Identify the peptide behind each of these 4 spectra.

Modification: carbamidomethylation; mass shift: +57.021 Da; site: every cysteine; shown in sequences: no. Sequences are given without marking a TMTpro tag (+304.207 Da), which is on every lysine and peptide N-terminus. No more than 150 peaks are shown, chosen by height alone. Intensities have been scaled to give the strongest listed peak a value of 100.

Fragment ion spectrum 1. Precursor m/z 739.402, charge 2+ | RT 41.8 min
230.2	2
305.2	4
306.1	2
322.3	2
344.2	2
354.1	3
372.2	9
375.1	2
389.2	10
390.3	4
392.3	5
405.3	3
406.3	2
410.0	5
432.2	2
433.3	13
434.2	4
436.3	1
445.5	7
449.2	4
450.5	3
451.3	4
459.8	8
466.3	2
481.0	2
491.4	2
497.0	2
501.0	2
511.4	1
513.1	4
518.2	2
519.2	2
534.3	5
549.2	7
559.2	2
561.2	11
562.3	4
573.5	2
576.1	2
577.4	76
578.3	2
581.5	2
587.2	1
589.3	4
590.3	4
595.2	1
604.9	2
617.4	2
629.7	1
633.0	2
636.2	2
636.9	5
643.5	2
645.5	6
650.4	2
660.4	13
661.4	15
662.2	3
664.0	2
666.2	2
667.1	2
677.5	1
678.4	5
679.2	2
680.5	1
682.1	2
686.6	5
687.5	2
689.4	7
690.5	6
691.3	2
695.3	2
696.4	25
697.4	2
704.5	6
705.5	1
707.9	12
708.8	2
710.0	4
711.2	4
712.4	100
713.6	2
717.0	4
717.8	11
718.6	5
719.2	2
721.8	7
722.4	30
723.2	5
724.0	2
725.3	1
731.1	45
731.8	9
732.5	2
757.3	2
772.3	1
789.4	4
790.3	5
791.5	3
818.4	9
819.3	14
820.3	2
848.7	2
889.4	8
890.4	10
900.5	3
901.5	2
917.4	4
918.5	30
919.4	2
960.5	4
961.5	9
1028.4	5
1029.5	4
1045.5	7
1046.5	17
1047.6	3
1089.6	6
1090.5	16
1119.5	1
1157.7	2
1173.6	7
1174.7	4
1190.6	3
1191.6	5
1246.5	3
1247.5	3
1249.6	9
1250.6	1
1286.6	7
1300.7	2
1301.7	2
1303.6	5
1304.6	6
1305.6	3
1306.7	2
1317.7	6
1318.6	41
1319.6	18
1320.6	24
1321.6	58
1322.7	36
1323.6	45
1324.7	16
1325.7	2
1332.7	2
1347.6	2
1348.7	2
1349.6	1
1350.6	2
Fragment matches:
- 372.2: y3-NH3
- 389.2: y3
- 405.3: a1
- 433.3: b1
- 434.2: b1 13C
- 518.2: y4
- 561.2: b2
- 562.3: b2 13C
- 589.3: y5
- 660.4: y6
- 661.4: a3
- 689.4: b3
- 789.4: y7
- 790.3: a4
- 818.4: b4
- 889.4: b5
- 900.5: y8-NH3
- 901.5: y8-NH3 13C
- 917.4: y8
- 960.5: b6
- 1045.5: y9
- 1089.6: b7
- 1173.6: b8-NH3
- 1174.7: b8-NH3 13C
- 1190.6: b8
- 1286.6: b9-NH3
- 1303.6: b9
Sequence: QQQEAAETIR
Confidence: 99%
Modified residues: only the fixed ones; Chemical formula: C55[13C]7H105N17[15N]2O22; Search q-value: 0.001; Protein's organism: Homo sapiens

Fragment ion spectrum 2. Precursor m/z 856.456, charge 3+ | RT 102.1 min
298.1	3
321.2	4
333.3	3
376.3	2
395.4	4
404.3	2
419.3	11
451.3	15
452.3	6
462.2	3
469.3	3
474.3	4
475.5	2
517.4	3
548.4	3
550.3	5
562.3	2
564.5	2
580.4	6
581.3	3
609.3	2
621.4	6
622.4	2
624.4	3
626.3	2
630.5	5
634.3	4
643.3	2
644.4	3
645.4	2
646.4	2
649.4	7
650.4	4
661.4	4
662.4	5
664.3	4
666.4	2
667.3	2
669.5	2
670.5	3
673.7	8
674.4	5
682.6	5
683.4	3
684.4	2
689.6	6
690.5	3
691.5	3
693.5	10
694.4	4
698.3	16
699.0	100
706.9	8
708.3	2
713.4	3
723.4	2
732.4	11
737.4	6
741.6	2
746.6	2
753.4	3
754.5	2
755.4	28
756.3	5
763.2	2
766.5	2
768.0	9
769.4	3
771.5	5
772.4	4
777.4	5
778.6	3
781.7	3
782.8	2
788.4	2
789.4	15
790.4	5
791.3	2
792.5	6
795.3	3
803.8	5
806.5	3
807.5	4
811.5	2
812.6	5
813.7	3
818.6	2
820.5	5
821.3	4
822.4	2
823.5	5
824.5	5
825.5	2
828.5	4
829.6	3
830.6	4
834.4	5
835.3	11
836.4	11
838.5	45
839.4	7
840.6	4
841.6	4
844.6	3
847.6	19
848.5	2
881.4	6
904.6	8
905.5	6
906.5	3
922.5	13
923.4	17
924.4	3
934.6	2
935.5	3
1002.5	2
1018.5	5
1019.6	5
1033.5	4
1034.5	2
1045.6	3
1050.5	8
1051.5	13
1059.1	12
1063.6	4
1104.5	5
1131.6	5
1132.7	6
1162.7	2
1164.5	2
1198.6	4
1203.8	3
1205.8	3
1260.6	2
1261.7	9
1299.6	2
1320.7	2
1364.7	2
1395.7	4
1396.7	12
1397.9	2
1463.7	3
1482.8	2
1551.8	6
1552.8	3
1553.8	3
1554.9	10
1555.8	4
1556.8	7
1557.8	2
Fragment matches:
- 451.3: y1
- 452.3: y1 13C
- 564.5: y2
- 621.4: y3
- 622.4: y3 13C
- 634.3: b3
- 673.7: b10-H2O^2+
- 693.5: y11-H2O^2+ or a4
- 732.4: b11^2+
- 768.0: b12^2+
- 789.4: y5
- 790.4: y5 13C
- 835.3: y14-H2O^2+ or y14-NH3^2+
- 881.4: b5
- 904.6: y6
- 1033.5: y7
- 1034.5: y7 13C
- 1059.1: b18^2+
- 1104.5: y8
- 1164.5: b8
- 1203.8: y9
- 1364.7: b10
- 1463.7: b11
Sequence: SLESCPGETVVAEDPAGLK
Confidence: 90%
Modified residues: only the fixed ones; Chemical formula: C98[13C]14H185N23[15N]4O38S; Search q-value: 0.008; Protein's organism: Homo sapiens

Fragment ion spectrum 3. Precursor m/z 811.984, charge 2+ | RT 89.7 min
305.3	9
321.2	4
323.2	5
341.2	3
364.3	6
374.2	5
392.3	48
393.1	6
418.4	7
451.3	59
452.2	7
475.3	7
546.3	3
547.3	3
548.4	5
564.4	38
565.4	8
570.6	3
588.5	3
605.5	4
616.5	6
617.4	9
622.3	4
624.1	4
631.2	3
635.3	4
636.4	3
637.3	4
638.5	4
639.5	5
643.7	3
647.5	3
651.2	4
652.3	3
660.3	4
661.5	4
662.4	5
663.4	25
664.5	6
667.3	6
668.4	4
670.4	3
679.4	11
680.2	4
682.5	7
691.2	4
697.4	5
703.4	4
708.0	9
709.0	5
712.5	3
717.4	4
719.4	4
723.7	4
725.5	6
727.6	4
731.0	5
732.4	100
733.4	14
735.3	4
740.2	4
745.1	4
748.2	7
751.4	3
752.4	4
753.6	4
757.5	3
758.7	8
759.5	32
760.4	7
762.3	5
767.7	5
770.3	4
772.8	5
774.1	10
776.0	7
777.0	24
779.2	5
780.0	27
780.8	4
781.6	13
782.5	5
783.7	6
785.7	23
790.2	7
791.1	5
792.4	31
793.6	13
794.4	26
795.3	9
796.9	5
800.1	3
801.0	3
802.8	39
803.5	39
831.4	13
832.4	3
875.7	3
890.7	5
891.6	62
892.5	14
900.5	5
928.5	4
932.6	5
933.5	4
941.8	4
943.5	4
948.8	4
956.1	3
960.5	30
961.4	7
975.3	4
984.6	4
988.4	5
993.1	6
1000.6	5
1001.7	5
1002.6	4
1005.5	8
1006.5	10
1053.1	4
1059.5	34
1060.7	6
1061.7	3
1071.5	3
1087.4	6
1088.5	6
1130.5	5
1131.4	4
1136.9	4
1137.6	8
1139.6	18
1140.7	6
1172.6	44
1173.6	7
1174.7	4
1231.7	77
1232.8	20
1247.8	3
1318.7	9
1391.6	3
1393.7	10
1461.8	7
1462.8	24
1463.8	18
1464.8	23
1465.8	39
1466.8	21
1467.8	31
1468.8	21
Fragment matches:
- 364.3: a1
- 392.3: b1
- 393.1: b1 13C
- 451.3: y1
- 452.2: y1 13C
- 564.4: y2
- 565.4: y2 13C
- 617.4: b3
- 663.4: y3
- 664.5: y3 13C
- 732.4: b4
- 733.4: b4 13C
- 792.4: y4
- 802.8: parent-H2O^2+
- 831.4: b5
- 832.4: b5 13C
- 891.6: y5
- 892.5: y5 13C
- 943.5: b6-NH3
- 960.5: b6
- 961.4: b6 13C
- 1006.5: y6
- 1059.5: b7
- 1060.7: b7 13C
- 1172.6: b8
- 1173.6: b8 13C
- 1231.7: y8
- 1232.8: y8 13C
Sequence: SPQDVEVLK
Confidence: 99%
Modified residues: only the fixed ones; Chemical formula: C60[13C]14H125N13[15N]4O22; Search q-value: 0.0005; Protein's organism: Homo sapiens

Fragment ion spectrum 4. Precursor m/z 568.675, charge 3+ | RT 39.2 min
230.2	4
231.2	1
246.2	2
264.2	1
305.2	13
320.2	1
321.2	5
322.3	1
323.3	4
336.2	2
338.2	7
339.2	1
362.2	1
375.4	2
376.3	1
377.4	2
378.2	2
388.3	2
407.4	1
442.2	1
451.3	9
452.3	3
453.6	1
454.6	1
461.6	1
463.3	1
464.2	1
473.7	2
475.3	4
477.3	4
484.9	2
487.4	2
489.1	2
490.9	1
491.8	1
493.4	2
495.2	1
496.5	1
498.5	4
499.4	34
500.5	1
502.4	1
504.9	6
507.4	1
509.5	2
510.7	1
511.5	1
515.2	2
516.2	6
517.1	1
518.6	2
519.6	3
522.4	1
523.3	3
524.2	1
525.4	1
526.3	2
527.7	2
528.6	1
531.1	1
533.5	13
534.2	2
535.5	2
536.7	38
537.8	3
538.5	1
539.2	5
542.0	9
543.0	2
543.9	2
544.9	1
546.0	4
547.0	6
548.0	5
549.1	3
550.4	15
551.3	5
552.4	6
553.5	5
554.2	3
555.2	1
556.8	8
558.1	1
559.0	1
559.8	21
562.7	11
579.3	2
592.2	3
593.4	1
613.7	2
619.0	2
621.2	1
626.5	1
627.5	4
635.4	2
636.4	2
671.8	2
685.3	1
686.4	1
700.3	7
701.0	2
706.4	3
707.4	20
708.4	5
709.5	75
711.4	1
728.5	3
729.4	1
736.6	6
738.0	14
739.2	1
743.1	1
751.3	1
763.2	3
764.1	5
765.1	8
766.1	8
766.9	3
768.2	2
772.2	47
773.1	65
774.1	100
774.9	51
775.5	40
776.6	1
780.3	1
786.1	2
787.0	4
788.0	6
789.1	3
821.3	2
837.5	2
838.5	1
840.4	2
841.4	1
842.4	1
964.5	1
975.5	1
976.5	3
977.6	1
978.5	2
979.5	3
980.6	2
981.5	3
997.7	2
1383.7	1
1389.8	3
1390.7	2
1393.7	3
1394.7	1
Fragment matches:
- 451.3: y1
- 452.3: y1 13C
- 499.4: y3^2+
- 556.8: y4^2+
- 562.7: parent-H2O^3+
- 592.2: b3
- 627.5: b6^2+
- 707.4: b4
- 708.4: b4 13C
Sequence: GTEDNKK
Confidence: 90%
Modified residues: only the fixed ones; Chemical formula: C55[13C]21H129N13[15N]6O23; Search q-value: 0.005; Protein's organism: Homo sapiens

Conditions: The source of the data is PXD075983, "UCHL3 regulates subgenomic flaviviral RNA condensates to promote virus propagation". Derived from Homo sapiens. The study asks which host proteins associate with Zika virus subgenomic flaviviral RNA (sfRNA) during infection. HEK293 cells expressing a BoxB-tagged sfRNA or a control RNA motif together with the BASU biotin ligase were infected with Zika virus or mock-infected, and biotinylated proteins were captured on streptavidin and quantified by isobaric-labelled LC-MS/MS. Protein cleavage by trypsin. Fragment spectra were generated by CID and measured on Q Exactive HF. The fragment scans are low resolution (about ±0.5 m/z).